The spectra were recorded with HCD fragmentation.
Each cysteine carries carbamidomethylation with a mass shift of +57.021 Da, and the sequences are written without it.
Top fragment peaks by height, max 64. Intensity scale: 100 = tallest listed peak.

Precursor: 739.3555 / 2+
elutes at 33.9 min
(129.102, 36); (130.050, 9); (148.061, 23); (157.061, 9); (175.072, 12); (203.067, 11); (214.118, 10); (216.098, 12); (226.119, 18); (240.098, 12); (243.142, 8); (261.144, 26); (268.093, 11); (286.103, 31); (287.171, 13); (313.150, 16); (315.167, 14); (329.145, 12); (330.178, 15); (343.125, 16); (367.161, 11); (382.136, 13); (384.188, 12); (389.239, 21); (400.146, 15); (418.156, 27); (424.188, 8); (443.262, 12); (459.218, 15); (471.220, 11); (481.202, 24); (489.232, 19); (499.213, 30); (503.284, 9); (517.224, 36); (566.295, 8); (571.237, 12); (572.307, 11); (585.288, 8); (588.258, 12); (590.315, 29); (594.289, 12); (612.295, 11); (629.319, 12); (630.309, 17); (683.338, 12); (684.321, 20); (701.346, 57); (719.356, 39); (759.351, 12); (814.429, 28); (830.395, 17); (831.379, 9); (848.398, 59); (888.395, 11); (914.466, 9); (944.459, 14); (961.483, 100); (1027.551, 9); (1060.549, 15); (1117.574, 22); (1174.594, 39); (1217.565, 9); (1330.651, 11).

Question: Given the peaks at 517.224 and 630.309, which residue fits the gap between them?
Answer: The gap is 113.085, which matches leucine or isoleucine (L/I), residue mass 113.084.

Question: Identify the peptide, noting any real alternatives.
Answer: DSTGGVLEESNKIE (prob. 99%)

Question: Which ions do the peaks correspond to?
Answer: 130.050 -> y(1)-18; 148.061 -> y(1); 175.072 -> a(2); 203.067 -> b(2); 214.118 -> internal GGV; 216.098 -> internal TGG; 261.144 -> y(2); 286.103 -> b(3)-18; 315.167 -> internal TGGV; 330.178 -> internal SNK; 343.125 -> b(4)-18; 389.239 -> y(3); 400.146 -> b(5)-18; 418.156 -> b(5); 443.262 -> internal SNKI; 459.218 -> internal ESNK; 489.232 -> a(6); 499.213 -> b(6)-18; 503.284 -> y(4); 517.224 -> b(6); 572.307 -> y(5)-18; 590.315 -> y(5); 612.295 -> b(7)-18; 629.319 -> y(12)-18^2; 630.309 -> b(7); 701.346 -> y(6)-18; 719.356 -> y(6); 759.351 -> b(8); 830.395 -> y(7)-18; 831.379 -> y(7)-17; 848.398 -> y(7); 888.395 -> b(9); 944.459 -> y(8)-17; 961.483 -> y(8); 1060.549 -> y(9); 1117.574 -> y(10); 1174.594 -> y(11); 1217.565 -> b(12); 1330.651 -> b(13)